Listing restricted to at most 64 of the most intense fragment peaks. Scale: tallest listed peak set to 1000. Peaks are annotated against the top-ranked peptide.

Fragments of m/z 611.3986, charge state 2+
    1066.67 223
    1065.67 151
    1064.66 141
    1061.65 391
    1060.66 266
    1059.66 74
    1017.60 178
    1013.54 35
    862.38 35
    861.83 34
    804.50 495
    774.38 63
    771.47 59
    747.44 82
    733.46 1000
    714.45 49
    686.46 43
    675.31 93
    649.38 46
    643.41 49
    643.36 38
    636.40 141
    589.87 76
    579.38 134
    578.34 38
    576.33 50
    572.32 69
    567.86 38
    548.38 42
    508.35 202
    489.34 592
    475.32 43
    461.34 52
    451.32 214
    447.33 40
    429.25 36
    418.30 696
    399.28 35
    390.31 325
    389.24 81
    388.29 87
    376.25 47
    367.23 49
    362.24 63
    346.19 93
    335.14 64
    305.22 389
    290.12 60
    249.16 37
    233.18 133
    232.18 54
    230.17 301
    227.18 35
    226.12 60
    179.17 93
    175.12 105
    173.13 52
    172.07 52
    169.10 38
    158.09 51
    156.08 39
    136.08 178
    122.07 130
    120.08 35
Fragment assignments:
| m/z | ion |
|---|---|
| 733.46 | y5 |
| 418.30 | b1 |
| 489.34 | b2 |
| 804.50 | y6 |
| 305.22 | intact tag |
| 390.31 | a1 |
| 451.32 | y1 |
| 508.35 | y2 |
| 636.40 | y4 |
| 579.38 | y3 |
| 226.12 | int(APG) |
| 771.47 | b6 |
| 461.34 | a2 |
| 714.45 | b5 |
| 367.23 | y5 2+ |
| 643.41 | b4 |
| 686.46 | a5 |
| 169.10 | int(AP) |
Matches:
  (+304.21)-IAPGAGK(+304.21)	99%
Modifications: a TMTpro tag on the N-terminus and a TMTpro tag on K7
Elemental formula: C43[13C]14H98N10[15N]4O14
Monoisotopic mass: 1220.7738 Da
Matched intensity: 53%
Species: Mus musculus
Precursor neutral mass: 1220.783 Da

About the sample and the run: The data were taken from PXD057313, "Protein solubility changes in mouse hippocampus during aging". The origin of the sample is Mus musculus. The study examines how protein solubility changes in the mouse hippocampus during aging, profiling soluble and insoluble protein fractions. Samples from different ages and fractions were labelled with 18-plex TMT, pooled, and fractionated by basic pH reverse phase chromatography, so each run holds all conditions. Sample details: run type: fraction series; material: hippocampus; fraction: 7. Enzyme: trypsin. The instrument was Orbitrap Exploris 480, and the fragmentation method was HCD.